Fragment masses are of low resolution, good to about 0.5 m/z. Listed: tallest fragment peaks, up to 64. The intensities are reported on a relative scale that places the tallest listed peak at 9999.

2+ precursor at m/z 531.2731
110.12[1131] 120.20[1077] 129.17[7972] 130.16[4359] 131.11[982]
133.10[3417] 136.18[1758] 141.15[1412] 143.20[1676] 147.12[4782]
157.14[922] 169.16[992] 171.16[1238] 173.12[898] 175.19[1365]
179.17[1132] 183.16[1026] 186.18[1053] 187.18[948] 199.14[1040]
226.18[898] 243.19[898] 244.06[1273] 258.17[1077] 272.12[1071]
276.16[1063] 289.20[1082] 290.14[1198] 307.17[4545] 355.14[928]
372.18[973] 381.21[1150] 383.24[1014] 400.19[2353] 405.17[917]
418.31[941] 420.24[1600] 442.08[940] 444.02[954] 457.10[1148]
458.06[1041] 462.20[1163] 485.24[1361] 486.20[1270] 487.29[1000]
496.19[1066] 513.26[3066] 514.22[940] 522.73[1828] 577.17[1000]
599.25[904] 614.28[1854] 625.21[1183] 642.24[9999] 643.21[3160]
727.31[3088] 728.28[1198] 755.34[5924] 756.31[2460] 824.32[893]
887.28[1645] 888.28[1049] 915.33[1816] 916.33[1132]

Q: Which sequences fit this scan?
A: RNEIELC[Carbamidomethyl]K, 0.99

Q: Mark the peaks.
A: 129.17 a1, 147.12 y1, 243.19 a2, 290.14 y2-NH3, 307.17 y2, 372.18 a3, 383.24 b3-NH3, 400.19 b3, 420.24 y3, 496.19 b4-NH3, 513.26 b4, 514.22 b4 M+1, 642.24 b5, 643.21 b5 M+1, 755.34 b6, 756.31 b6 M+1, 915.33 b7, 916.33 b7 M+1

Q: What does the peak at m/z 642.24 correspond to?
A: You are looking at b5 at m/z 642.24, which corresponds to the first 5 residues (RNEIE), charge 1+.

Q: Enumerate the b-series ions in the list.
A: b3, b4, b5, b6 and b7.

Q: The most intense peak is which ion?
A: At m/z 642.24 the ion is b5, which denotes the first 5 residues (RNEIE), charge 1+.